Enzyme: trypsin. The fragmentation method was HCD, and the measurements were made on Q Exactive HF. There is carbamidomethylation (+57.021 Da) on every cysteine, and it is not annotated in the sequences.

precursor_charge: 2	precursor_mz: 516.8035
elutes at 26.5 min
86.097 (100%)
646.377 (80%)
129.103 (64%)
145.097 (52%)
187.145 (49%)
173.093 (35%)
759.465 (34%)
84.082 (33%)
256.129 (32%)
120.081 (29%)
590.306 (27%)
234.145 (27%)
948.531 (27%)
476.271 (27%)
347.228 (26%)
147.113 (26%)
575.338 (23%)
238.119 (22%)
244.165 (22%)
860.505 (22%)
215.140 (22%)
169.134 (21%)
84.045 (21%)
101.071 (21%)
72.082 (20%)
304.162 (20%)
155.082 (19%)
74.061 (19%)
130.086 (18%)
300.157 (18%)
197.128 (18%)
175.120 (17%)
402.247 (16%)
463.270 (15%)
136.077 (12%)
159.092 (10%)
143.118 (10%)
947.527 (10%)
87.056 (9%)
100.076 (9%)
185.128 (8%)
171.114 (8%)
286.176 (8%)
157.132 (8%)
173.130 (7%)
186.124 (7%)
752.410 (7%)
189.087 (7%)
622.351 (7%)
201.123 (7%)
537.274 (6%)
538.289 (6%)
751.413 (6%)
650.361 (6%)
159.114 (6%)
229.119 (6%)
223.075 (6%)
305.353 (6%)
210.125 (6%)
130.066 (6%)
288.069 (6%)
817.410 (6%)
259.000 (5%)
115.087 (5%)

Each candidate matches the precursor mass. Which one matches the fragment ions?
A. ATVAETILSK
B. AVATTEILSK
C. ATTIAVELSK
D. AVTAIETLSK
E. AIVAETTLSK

C fits best.

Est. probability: 99%
Explained peaks:
147.113	y1
234.145	y2
347.228	y3
476.271	y4
575.338	y5
646.377	y6
759.465	y7
860.505	y8
173.093	b2
129.103	y1-H2O
130.086	y1-NH3
155.082	b2-H2O
256.129	b3-H2O
145.097	a2
143.118	internal-AV-CO
157.132	internal-IA-CO
171.114	internal-AV
173.130	internal-LS-CO
185.128	internal-IA
187.145	internal-TI-CO
197.128	internal-TI-H2O
201.123	internal-LS
215.140	internal-TI
229.119	internal-VE
286.176	internal-TIA
300.157	internal-AVE
72.082	Imm-V
74.061	Imm-T
84.045	Imm-E-H2O
84.082	Imm-K-NH3
86.097	Imm-L/I